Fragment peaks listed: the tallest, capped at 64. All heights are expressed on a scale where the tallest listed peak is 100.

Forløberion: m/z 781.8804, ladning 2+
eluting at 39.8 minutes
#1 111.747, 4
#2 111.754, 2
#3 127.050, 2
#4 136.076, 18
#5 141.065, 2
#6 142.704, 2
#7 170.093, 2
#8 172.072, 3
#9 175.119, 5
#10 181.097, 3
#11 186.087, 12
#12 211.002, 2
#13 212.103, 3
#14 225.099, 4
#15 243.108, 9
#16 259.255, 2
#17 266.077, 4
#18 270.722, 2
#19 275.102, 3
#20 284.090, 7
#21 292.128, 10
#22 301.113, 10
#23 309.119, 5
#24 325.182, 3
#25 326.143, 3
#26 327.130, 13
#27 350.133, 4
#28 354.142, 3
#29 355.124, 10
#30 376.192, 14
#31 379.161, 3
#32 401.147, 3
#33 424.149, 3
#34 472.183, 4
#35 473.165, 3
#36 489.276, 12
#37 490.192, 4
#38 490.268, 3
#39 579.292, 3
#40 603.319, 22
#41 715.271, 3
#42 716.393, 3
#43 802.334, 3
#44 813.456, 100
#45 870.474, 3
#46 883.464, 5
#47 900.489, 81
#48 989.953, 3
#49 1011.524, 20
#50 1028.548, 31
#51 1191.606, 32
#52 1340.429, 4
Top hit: ANGEYQSPINLNSR
Estimated confidence: 0.99
Elemental formula: C65H103N21O24
Precursor mass error: -1.4 ppm
Matched intensity: 79%
Protein match: Carbonic anhydrase-related protein (CA8, P35219)
Explained peaks:
* 136.076 = Imm-Y
* 172.072 = int(NG)
* 175.119 = y1
* 186.087 = b2
* 225.099 = b3-H2O
* 243.108 = b3
* 292.128 = int(YQ)
* 301.113 = int(NGE)
* 350.133 = int(GEY)
* 354.142 = b4-H2O
* 355.124 = b4-NH3
* 376.192 = y3
* 379.161 = int(YQS)
* 489.276 = y4
* 603.319 = y5
* 813.456 = y7
* 883.464 = y8-NH3
* 900.489 = y8
* 1011.524 = y9-NH3
* 1028.548 = y9
* 1191.606 = y10

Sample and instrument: Sample: Homo sapiens. Fragmentation: HCD.